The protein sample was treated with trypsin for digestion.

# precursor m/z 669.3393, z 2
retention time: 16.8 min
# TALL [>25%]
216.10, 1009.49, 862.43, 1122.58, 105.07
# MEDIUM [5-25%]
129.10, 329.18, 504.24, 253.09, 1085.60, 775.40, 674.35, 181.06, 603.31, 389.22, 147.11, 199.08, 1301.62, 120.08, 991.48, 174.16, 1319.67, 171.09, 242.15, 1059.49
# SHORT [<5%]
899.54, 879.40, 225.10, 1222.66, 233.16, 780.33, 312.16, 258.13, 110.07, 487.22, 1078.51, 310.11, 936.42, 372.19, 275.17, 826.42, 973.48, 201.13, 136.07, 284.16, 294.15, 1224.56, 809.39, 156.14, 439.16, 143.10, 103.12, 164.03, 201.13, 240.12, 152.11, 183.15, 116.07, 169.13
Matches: {"SQIFSTAVDNQK": "very strong, 99%"}
Modifications: none; Elemental formula: C57H92N16O21; Mass error: +1.3 ppm; Matched intensity: 60%; Cleavages seen: 9 of 11; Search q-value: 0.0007
Fragment matches: 120.08 [immonium F], 216.10 [b(2)], 242.15 [internal-QI], 275.17 [y(2)], 312.16 [b(3)-NH3], 329.18 [b(3)], 372.19 [y(3)-NH3], 389.22 [y(3)], 487.22 [y(4)-NH3], 504.24 [y(4)], 603.31 [y(5)], 674.35 [y(6)], 775.40 [y(7)], 862.43 [y(8)], 991.48 [y(9)-H2O], 1009.49 [y(9)], 1122.58 [y(10)]